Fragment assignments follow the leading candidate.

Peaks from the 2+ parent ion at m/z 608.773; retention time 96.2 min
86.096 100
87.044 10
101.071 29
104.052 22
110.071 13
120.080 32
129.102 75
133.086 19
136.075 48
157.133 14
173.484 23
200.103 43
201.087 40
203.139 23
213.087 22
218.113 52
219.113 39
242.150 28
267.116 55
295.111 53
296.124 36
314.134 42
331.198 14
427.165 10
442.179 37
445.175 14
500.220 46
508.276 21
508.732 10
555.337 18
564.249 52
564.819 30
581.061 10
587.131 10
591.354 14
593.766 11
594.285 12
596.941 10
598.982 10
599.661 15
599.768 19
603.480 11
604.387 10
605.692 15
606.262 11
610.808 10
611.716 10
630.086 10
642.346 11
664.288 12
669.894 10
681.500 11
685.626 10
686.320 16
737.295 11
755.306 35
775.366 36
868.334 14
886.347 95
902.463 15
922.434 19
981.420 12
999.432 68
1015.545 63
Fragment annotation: 218.113 y2 +QA; 331.198 y3 +L; 775.366 y7; 922.434 y8 +F; 295.111 b2 +YM; 442.179 b3 +F; 755.306 b6 +PDT; 886.347 b7 +M; 999.432 b8 +L; 200.103 y2-H2O; 201.087 y2-NH3; 737.295 b6-H2O; 868.334 b7-H2O; 981.420 b8-H2O; 267.116 a2; 599.768 parent-H2O²⁺; 213.087 internal PD; 242.150 internal LQ; 296.124 internal PDT-H2O; 314.134 internal PDT; 445.175 internal PDTM; 686.320 internal PDTMLQ; 86.096 imm L/I; 101.071 imm Q; 104.052 imm M; 120.080 imm F; 136.075 imm Y
Match: YMFPDTMLQA (99%)
Modified residues: none; Chemical formula: C55H81N11O16S2; Cleavages seen: 5 of 9; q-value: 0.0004; Source protein: Spartin (SPART, Q8N0X7); Residues: 293-302; Organism: Homo sapiens; Observed mass: 1215.531 Da; Order not fixed by the main ion series: Y1-M2, P4-T6, Q9-A10

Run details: The specimen is from Homo sapiens. Sample conditions: run type: fraction series; strain: SK-N-MC expressing HLA-A*02:01; material: cells; health: Ewing sarcoma; treatment: interferon gamma; dose: 100 IU/mL; time: 24 h; extract: HLA class I peptides (bb7.2 immunoprecipitation); fraction: 8. Digestion: none; peptides measured without protease treatment. Fragmentation by HCD; spectra measured on Orbitrap Fusion.